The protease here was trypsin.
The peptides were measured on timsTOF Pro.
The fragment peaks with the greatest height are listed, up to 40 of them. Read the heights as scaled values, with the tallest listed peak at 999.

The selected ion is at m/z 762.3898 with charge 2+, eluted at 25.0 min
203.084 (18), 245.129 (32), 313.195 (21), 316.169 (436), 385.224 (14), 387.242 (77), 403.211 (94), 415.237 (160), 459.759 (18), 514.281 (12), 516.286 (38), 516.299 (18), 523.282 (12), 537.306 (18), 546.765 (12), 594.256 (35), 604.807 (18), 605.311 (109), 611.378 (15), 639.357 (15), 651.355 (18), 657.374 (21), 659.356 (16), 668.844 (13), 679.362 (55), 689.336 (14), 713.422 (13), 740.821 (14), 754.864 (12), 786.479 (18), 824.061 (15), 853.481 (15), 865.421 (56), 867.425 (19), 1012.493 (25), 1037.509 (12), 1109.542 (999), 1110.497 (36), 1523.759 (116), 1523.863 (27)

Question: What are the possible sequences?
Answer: {"AMLVPFGEYIPMR": 0.99}

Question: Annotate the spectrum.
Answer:
203.084 → b2
245.129 → int ML
316.169 → b3
387.242 → a4
403.211 → y3
415.237 → b4
516.299 → y4
546.765 → y9-17^2
594.256 → int PFGEY
604.807 → y10^2
659.356 → b6
679.362 → y5
865.421 → y7
1012.493 → y8
1109.542 → y9

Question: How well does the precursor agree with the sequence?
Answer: Referenced to the computed m/z of 762.3911, the error is -1.7 ppm.